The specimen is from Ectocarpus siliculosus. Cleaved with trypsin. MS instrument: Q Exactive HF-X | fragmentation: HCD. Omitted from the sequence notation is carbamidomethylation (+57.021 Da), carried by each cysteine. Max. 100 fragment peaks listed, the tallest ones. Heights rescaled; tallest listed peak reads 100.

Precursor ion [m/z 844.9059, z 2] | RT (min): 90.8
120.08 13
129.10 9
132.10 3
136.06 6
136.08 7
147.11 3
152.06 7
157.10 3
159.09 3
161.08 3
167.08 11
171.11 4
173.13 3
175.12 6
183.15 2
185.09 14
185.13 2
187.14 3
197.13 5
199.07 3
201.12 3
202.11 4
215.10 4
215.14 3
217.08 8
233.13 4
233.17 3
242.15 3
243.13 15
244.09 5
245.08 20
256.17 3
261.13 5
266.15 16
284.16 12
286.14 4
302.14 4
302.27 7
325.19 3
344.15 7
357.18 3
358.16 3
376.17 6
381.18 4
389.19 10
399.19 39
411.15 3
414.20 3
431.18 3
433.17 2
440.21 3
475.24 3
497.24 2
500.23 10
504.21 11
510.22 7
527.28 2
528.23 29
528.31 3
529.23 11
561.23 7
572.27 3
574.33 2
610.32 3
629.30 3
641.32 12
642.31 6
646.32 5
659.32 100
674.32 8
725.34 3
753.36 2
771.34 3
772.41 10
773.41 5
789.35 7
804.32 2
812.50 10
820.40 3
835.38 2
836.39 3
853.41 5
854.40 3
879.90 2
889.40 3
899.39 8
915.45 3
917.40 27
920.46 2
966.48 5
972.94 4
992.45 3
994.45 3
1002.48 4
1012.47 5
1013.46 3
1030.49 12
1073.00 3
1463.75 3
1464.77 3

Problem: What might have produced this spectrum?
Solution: M[+15.9949]LQDGIDGAIPSVDEL (prob. 0.99)

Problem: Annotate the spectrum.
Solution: 659.32 (y6), 399.19 (internal PSVD), 528.23 (internal PSVDE), 917.40 (b9), 266.15 (internal PSV-H2O), 243.13 (y2-H2O), 284.16 (internal PSV), 641.32 (y6-H2O), 1030.49 (b10), 504.21 (b4), 772.41 (y7), 389.19 (b3), 899.39 (b9-H2O), 674.32 (b6), 344.15 (internal VDE), 789.35 (b7), 561.23 (b5), 376.17 (y3), 646.32 (a6), 261.13 (b2), 244.09 (internal DGA), 1012.47 (b10-H2O), 197.13 (b2-CH4SO), 853.41 (b9-CH4SO), 233.13 (a2), 286.14 (internal DGI), 302.14 (internal SVD), 414.20 (internal LQDG), 431.18 (internal SVDE), 242.15 (internal GAI), 836.39 (precursor-NH3^2), 1013.46 (b10-NH3), 440.21 (b4-CH4SO), 475.24 (y4), 358.16 (y3-H2O), 771.34 (b7-H2O), 325.19 (b3-CH4SO), 725.34 (b7-CH4SO), 610.32 (b6-CH4SO), 132.10 (y1), 357.18 (internal LQD), 497.24 (b5-CH4SO)